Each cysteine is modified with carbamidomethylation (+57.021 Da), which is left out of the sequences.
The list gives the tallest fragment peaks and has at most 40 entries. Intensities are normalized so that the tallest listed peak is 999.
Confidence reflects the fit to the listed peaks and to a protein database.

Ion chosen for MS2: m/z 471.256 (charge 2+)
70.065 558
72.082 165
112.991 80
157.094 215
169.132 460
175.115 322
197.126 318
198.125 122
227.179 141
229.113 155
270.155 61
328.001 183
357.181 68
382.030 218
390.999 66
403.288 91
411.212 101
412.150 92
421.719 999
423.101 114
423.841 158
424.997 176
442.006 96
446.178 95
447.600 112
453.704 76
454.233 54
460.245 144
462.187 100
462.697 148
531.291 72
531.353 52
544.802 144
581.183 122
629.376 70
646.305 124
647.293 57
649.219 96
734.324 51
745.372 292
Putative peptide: VPVDAAVDR, secure
Molecular formula: C40H68N12O14; Theoretical neutral mass: 940.4978 Da; Backbone bonds with an ion: 5 of 8; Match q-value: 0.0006; From protein: Delta-aminolevulinic acid dehydratase (hemB, I3R0S8); Protein's organism: Haloferax mediterranei; Neutral mass: 940.497 Da; Order not fixed by the main ion series: D4-A5, A6-D8
Fragment ions: 175.115 [y1]; 460.245 [y4]; 646.305 [y6]; 745.372 [y7]; 421.719 [y8++]; 197.126 [b2]; 169.132 [a2]; 70.065 [imm(P)]; 72.082 [imm(V)]

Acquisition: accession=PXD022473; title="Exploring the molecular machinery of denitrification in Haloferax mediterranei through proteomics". The sample analysed here came from Haloferax mediterranei ATCC 33500. Experimental condition: strain: R-4 (ATCC 33500); material: membrane fraction (detergent micelles); genotype: wild type; treatment: anaerobic with 50 mM nitrate (denitrifying); time: 6 days anaerobic incubation; medium: 20% salt water with 0.5% yeast extract; extract: Triton X-100 solubilised membrane proteins; method: reversed-phase peptide LC, positive ESI QTOF, Auto MS/MS. Cleaved with trypsin. Fragmentation by CID.